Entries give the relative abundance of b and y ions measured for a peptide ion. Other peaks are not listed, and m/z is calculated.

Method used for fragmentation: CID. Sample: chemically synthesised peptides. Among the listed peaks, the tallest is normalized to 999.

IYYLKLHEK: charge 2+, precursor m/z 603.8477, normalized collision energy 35
276.155 80 y2
277.155 380 b2
384.242 20 y6++
413.214 180 y3
440.218 340 b3
465.774 500 y7++
466.274 210 b7++
526.298 390 y4
530.795 70 b8++
547.306 470 y8++
553.302 100 b4
654.393 410 y5
681.397 50 b5
767.477 500 y6
794.481 140 b6
930.541 999 y7
931.540 659 b7
1060.583 190 b8
1093.604 60 y8

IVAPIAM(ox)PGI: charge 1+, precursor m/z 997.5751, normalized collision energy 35
433.212 50 y4
494.334 20 b5
504.249 30 y5
565.371 30 b6
712.406 999 b7
714.385 619 y7
785.423 340 y8
809.459 30 b8
866.480 70 b9
884.491 10 y9

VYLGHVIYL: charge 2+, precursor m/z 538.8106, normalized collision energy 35
263.139 150 b2
295.165 689 y2
376.223 30 b3
391.732 20 b7++
407.745 50 y7++
408.249 30 y3
473.263 500 b8++
489.276 10 y8++
507.318 20 y4
570.303 30 b5
669.372 50 b6
701.398 90 y6
782.456 999 b7
814.482 350 y7
945.519 490 b8
977.545 20 y8

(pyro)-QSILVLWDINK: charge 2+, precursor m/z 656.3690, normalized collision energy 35
261.156 30 y2
312.155 20 b3
374.240 20 y3
425.239 350 b4
489.267 320 y4
500.795 30 y8++
524.308 829 b5
557.337 30 y9++
600.853 20 y10++
637.392 529 b6
675.346 509 y5
788.430 999 y6
823.471 250 b7
887.499 130 y7
938.498 20 b8
1000.583 20 y8
1051.582 80 b9
1165.625 40 b10

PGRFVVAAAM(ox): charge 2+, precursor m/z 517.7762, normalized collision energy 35
166.053 300 y1
237.090 390 y2
308.127 190 y3
311.183 30 b3
328.698 40 b6++
364.216 70 b7++
379.165 230 y4
399.735 340 b8++
435.253 300 b9++
458.251 30 b4
478.233 130 y5
557.319 240 b5
577.301 10 y6
656.388 559 b6
724.370 10 y7
727.425 529 b7
798.462 779 b8
869.499 999 b9
880.471 70 y8
937.492 10 y9

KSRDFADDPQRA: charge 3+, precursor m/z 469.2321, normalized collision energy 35
186.621 20 b3++
236.137 330 y4++
244.135 80 b4++
246.156 40 y2
293.651 60 y5++
317.669 20 b5++
351.164 10 y6++
353.188 210 b6++
372.235 20 b3
374.215 130 y3
410.701 669 b7++
460.217 999 y8++
471.267 90 y4
487.262 120 b4
516.741 10 b9++
580.770 20 b10++
586.294 260 y5
595.781 80 y10++
634.331 20 b5
639.297 380 y11++
701.321 160 y6
705.368 40 b6
772.358 10 y7
820.395 20 b7
919.427 100 y8
935.422 30 b8

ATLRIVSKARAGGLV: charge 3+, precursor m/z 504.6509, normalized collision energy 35
231.170 11 y2
327.719 23 b6++
371.235 34 b7++
386.245 23 y8++
429.761 69 y9++
442.277 34 b4
470.801 23 b9++
479.296 23 y10++
548.851 46 b10++
555.361 69 b5
572.352 34 y6
584.370 23 b11++
612.880 46 b12++
613.888 34 y12++
641.391 115 b13++
643.389 218 y7
654.430 126 b6
670.430 161 y13++
697.933 999 b14++
720.954 46 y14++
741.462 103 b7
771.484 23 y8
858.516 69 y9

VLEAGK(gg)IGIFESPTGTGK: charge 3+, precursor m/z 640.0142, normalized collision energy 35
204.134 20 y2
213.160 160 b2
280.656 10 y6++
305.182 10 y3
324.172 20 y7++
342.202 100 b3
362.203 40 y4
388.693 10 y8++
413.239 130 b4
462.227 280 y9++
463.251 40 y5
470.261 40 b5
498.298 150 b9++
518.769 80 y10++
547.280 80 y11++
560.304 300 y6
571.832 80 b10++
603.822 110 y12++
647.336 310 y7
679.869 90 b12++
712.399 100 b6
724.891 100 y13++
753.402 599 y14++
776.378 340 y8
788.920 579 y15++
825.483 110 b7
853.441 999 y16++
857.954 80 b16++
882.504 80 b8
886.465 20 b17++
909.983 120 y17++
923.447 280 y9
995.588 150 b9
1036.531 20 y10
1093.552 40 y11
1142.657 20 b10

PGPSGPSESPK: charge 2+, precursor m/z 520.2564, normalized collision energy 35
155.081 50 b2
244.166 50 y2
252.134 20 b3
331.198 100 y3
339.166 50 b4
396.188 60 b5
443.219 999 y9++
460.240 30 y4
471.730 539 y10++
580.273 10 b7
644.325 160 y6
701.346 170 y7
709.315 80 b8
788.378 110 y8
796.347 40 b9
885.431 140 y9
893.400 30 b10
942.453 100 y10

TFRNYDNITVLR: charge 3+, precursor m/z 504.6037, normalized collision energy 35
244.663 40 y4++
249.123 10 b2
288.203 80 y2
301.205 30 y5++
358.227 20 y6++
387.271 190 y3
399.182 120 b6++
405.224 10 b3
456.204 180 b7++
488.319 999 y4
512.746 280 b8++
554.293 90 y9++
563.270 60 b9++
601.403 90 y5
612.804 10 b10++
632.344 90 y10++
682.331 20 b5
715.446 60 y6
797.358 70 b6
911.401 130 b7
1024.485 20 b8